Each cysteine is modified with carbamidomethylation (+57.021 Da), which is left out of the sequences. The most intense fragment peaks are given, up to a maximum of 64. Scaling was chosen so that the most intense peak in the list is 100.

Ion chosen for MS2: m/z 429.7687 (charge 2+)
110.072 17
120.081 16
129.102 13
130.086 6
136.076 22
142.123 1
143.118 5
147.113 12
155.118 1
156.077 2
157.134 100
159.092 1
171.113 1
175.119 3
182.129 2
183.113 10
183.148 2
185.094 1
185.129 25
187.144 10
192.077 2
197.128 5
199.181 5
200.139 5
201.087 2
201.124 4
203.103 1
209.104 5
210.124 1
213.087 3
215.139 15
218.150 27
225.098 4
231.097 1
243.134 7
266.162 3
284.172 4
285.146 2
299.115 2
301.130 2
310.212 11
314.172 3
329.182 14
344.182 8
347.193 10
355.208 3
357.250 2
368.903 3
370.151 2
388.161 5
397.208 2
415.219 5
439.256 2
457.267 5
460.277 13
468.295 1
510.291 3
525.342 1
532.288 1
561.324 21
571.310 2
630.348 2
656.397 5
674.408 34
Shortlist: {"AILTLEAK": 0.99}
PTMs: none; Molecular formula: C39H71N9O12; Mass error: +0.7 ppm; Matched intensity: 68%; Measured neutral mass: 857.523 Da; Specificity: one end was not made by the enzyme
Ion assignments:
147.113,y1
218.150,y2
347.193,y3
460.277,y4
561.324,y5
674.408,y6
185.129,b2
129.102,y1-H2O
130.086,y1-NH3
200.139,y2-H2O
201.124,y2-NH3
329.182,y3-H2O
656.397,y6-H2O
157.134,a2
187.144,internal LT-CO
197.128,internal LT-H2O
201.087,internal EA
215.139,internal LT
243.134,internal LE
314.172,internal LEA
344.182,internal TLE
415.219,internal TLEA
457.267,internal LTLE

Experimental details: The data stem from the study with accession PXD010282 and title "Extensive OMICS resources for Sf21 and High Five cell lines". Organisms in this study: Spodoptera frugiperda and Trichoplusia ni. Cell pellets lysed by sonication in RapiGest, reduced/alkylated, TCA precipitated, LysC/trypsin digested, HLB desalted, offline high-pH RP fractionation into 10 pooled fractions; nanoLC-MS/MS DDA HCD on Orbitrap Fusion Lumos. Recorded for this sample: strain: Sf21; material: cells; extract: tryptic peptides, high pH reversed-phase prefractionated; method: MaxQuant Andromeda peak list, HCD FTMS. Enzymatic digestion was performed using trypsin. Peaks come from MaxQuant's processed lists, in which most multiply charged fragments are given as 1+.